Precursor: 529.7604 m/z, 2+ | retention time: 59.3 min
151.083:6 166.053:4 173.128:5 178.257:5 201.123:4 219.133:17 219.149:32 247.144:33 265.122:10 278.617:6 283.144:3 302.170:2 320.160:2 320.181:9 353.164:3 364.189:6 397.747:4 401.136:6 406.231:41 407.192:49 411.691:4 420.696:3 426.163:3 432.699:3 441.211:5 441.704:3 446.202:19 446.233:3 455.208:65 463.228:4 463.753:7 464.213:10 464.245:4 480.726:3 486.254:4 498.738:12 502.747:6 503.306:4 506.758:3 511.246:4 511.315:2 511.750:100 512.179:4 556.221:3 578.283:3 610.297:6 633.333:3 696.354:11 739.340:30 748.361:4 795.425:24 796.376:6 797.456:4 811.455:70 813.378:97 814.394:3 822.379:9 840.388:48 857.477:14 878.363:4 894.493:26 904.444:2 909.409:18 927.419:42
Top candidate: HPIDFETSL
Conf.: very strong
Modified residues: none
Error: -1.7 ppm
Share of listed intensity explained: 29%
Cleavages seen: 5 of 8
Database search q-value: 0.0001
Stretches of unproven order: H1-D4
Annotation:
151.083 6 unassigned
166.053 4 unassigned
173.128 5 unassigned
178.257 5 unassigned
201.123 4 y2-H2O
219.133 17 y2
219.149 32 unassigned
247.144 33 unassigned
265.122 10 unassigned
278.617 6 unassigned
283.144 3 unassigned
302.170 2 y3-H2O
320.160 2 unassigned
320.181 9 y3
353.164 3 unassigned
364.189 6 unassigned
397.747 4 unassigned
401.136 6 unassigned
406.231 41 unassigned
407.192 49 unassigned
411.691 4 b7-H2O++
420.696 3 b7++
426.163 3 unassigned
432.699 3 unassigned
441.211 5 unassigned
441.704 3 unassigned
446.202 19 unassigned
446.233 3 unassigned
455.208 65 b8-H2O++
463.228 4 b4
463.753 7 unassigned
464.213 10 b8++
464.245 4 unassigned
480.726 3 unassigned
486.254 4 unassigned
498.738 12 unassigned
502.747 6 unassigned
503.306 4 unassigned
506.758 3 unassigned
511.246 4 unassigned
511.315 2 unassigned
511.750 100 unassigned
512.179 4 unassigned
556.221 3 unassigned
578.283 3 y5-H2O
610.297 6 b5
633.333 3 unassigned
696.354 11 unassigned
739.340 30 b6
748.361 4 unassigned
795.425 24 unassigned
796.376 6 unassigned
797.456 4 unassigned
811.455 70 unassigned
813.378 97 unassigned
814.394 3 unassigned
822.379 9 b7-H2O
840.388 48 b7
857.477 14 unassigned
878.363 4 unassigned
894.493 26 unassigned
904.444 2 unassigned
909.409 18 b8-H2O
927.419 42 b8

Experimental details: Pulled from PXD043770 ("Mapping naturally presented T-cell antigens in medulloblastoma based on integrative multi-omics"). Sample source (organism): Homo sapiens. Sample conditions: material: brain tumor tissue; clinical group: medulloblastoma; extract: HLA class I immunoprecipitation (W6/32). No protease was used to prepare these peptides. The instrument was Orbitrap Fusion Lumos, and the fragmentation method was CID.